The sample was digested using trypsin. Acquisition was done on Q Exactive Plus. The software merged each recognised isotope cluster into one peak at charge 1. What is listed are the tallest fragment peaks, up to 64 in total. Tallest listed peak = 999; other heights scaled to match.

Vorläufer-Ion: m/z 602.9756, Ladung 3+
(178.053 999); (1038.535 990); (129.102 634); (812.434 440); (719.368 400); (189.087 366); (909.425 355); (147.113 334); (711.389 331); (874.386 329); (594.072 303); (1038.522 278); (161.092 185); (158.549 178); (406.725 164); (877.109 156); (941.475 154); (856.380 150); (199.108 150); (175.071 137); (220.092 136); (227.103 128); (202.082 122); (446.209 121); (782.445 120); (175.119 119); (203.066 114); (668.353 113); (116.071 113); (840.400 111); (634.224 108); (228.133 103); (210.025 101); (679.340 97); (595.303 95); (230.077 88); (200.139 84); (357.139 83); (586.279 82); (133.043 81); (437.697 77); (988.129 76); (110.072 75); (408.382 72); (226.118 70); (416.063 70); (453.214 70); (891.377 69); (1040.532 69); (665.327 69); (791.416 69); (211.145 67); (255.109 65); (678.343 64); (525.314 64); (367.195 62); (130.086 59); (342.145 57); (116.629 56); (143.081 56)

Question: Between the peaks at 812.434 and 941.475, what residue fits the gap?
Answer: Here the gap is 129.041, a match for glutamate (E) with its residue mass of 129.043.

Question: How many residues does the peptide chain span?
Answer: Its length is 15 residues.

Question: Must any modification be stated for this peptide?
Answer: None to report.

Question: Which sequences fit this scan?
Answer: NDNKPLSPETWQHLK
Estimated probability: 0.99
Other candidates: none found

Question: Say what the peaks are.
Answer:
Imm-H	110.07
y1-H2O	129.10
y1-NH3	130.09
y1	147.11
a2	202.08
b2	230.08
y6²⁺	406.73
y4	525.31
b6-NH3	665.33
y11²⁺	668.35
y5	711.39
y6	812.43
y7	941.48
y8	1038.54

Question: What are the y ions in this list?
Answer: y1, y4, y5, y6, y7, y8 and y11.

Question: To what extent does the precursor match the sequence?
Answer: The expected m/z is 602.9760, making the error -0.6 ppm.

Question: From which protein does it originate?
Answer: Phosphoenolpyruvate carboxykinase (ATP) (pckA, Q8X733), residues 92 to 106.

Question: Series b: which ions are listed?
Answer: b2.